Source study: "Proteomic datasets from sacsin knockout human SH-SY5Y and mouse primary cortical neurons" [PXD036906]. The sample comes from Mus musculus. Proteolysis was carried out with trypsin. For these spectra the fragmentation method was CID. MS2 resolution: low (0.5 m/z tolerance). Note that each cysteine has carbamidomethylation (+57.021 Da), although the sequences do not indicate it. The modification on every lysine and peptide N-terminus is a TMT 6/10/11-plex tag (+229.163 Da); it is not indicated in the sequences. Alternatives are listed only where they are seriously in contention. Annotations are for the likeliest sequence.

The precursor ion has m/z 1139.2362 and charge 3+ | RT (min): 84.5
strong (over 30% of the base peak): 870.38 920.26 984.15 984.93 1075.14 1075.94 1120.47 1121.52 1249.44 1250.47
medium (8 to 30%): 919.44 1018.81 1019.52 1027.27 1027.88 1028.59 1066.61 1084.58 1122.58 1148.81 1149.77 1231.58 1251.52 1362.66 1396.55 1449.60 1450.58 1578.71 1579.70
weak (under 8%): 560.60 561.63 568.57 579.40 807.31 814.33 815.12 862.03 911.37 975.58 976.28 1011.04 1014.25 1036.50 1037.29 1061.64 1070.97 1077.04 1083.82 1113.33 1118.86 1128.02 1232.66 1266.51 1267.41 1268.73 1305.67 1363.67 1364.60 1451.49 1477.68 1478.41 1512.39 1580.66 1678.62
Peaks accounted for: {"y5": 807.31, "y8": 1120.47, "y9": 1249.44, "y10": 1362.66, "y11": 1449.60, "y12": 1578.71, "y16++": 1011.04, "b3": 579.40, "b7": 1036.50, "b9": 1266.51, "b13++": 870.38, "b15++": 984.15, "b16++": 1027.88, "b18++": 1148.81, "y17-H2O++": 1066.61, "b7-NH3": 1019.52, "b14++ or y6-NH3": 919.44, "b16-H2O++ or b16-NH3++": 1018.81, "b17-H2O++ or y17++": 1075.14, "y9-H2O or b20-H2O++": 1231.58, "y8 iso1": 1121.52, "b9 iso1": 1267.41, "y10 iso1": 1363.67, "y12 iso1": 1579.70}
Peptide matches:
- HVIAEQEVMETNQVESIEPSENETSK [near certain]
Molecular formula: C138[13C]8H237N35[15N]2O54S
Calculated mass: 3414.6866 Da
Error: +0.0 ppm
Backbone bonds with an ion: 11 of 25
Protein: Pinin (Pnn, O35691)
Residues: 397-422
Organism: Mus musculus
Precursor neutral mass: 3414.687 Da
Order taken from the database: H1-I3, A4-E7, V8-M9, T11-Q13, P19-E21, N22-K26